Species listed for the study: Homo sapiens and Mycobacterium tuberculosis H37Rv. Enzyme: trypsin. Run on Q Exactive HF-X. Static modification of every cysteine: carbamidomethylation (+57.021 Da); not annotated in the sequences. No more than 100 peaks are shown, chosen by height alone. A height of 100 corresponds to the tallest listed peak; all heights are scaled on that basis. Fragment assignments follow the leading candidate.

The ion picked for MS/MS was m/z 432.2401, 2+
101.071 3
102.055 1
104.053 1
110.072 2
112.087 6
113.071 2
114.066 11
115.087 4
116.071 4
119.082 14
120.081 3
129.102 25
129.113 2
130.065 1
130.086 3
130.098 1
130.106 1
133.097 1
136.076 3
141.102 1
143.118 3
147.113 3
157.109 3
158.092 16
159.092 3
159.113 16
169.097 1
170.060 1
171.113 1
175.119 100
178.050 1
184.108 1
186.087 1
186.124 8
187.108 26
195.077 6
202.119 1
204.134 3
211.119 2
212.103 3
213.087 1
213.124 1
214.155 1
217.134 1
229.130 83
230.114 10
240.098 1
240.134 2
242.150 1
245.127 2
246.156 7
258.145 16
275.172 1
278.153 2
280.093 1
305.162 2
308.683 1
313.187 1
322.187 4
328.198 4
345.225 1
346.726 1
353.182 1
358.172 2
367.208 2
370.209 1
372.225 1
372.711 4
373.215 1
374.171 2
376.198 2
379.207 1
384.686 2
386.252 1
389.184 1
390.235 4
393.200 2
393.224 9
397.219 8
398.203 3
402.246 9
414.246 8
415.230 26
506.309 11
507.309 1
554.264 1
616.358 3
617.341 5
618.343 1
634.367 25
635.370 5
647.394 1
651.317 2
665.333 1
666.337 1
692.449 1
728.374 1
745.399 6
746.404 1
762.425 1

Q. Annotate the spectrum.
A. [(101.07, "imm. Q"), (112.09, "imm. R-NH3"), (120.08, "imm. F"), (129.11, "imm. R"), (157.11, "y1-H2O"), (158.09, "y1-NH3"), (175.12, "y1"), (202.12, "a2"), (212.10, "b2-H2O"), (213.09, "b2-NH3"), (230.11, "b2"), (305.16, "y2-NH3"), (313.19, "internal-QLA"), (322.19, "y2"), (358.17, "b3"), (370.21, "internal-QQL"), (376.20, "y3-NH3"), (393.22, "y3"), (506.31, "y4"), (507.31, "y4 iso1"), (617.34, "y5-NH3"), (618.34, "y5-NH3 iso1"), (634.37, "y5"), (635.37, "y5 iso1"), (745.40, "y6-NH3"), (746.40, "y6-NH3 iso1"), (762.43, "y6")]

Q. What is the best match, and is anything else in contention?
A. TQQLAFR, 0.99

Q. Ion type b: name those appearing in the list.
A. b2 and b3.

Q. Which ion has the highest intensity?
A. m/z 175.119 represents y1, namely the last residue (R), charge 1+.

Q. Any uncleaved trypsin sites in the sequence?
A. It has none.